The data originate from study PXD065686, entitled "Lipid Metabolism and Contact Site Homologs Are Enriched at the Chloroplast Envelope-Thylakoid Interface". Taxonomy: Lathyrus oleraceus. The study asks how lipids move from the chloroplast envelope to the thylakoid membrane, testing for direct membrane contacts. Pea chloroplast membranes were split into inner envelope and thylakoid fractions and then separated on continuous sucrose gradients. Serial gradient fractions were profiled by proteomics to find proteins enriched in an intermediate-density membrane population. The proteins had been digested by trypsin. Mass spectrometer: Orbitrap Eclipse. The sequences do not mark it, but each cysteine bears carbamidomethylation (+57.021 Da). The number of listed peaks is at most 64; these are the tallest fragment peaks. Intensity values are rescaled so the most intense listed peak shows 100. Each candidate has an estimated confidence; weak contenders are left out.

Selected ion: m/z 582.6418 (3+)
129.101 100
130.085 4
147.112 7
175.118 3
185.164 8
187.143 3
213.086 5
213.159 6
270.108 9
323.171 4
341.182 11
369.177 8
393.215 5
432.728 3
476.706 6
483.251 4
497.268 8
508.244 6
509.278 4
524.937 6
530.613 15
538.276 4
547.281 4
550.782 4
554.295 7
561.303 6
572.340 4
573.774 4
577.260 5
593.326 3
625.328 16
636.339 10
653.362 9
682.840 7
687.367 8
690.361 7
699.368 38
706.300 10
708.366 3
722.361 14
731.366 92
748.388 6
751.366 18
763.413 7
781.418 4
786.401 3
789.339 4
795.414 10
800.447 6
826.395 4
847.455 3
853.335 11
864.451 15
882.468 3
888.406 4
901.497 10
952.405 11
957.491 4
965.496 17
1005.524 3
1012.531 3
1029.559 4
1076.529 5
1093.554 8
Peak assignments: 147.112 -> y1 +K; 393.215 -> y3 +M[+15.9949]V; 508.244 -> y4 +D; 636.339 -> y5 +K; 751.366 -> y6 +D; 864.451 -> y7 +L; 432.728 -> y7++; 965.496 -> y8 +T; 483.251 -> y8++; 1093.554 -> y9 +Q; 547.281 -> y9++; 625.328 -> y11++ +GV; 682.840 -> y12++ +D; 731.366 -> y13++ +P; 795.414 -> y14++ +K; 530.613 -> y14+++; 497.268 -> b5; 554.295 -> b6 +G; 653.362 -> b7 +V; 781.418 -> b8 +Q; 882.468 -> b9 +T; 130.085 -> y1-NH3; 572.340 -> y5-CH4SO; 687.367 -> y6-CH4SO; 800.447 -> y7-CH4SO; 901.497 -> y8-CH4SO; 1029.559 -> y9-CH4SO; 1076.529 -> y9-NH3; 538.276 -> y9-H2O++; 593.326 -> y11-CH4SO++; 699.368 -> y13-CH4SO++; 722.361 -> y13-H2O++; 786.401 -> y14-H2O++; 763.413 -> b8-H2O; 129.101 -> a2; 213.086 -> int PD; 270.108 -> int PDG; 341.182 -> int KPD; 369.177 -> int PDGV
Peptide call: GVKPDGVQTLDKDM[+15.9949]VK
Chance of being right: 99%
Chemical formula: C74H128N20O26S
Calculated monoisotopic mass: 1744.9029 Da
Cleavages seen: 13 of 15
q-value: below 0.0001
From protein: Translation initiation factor IF-2, chloroplastic (KIW84_010146, A0A9D4YJ53)
Position in protein: 442-457
Organism: Pisum sativum
Precursor neutral mass: 1744.904 Da
Order not fixed by the main ion series: G1-V2, M14-V15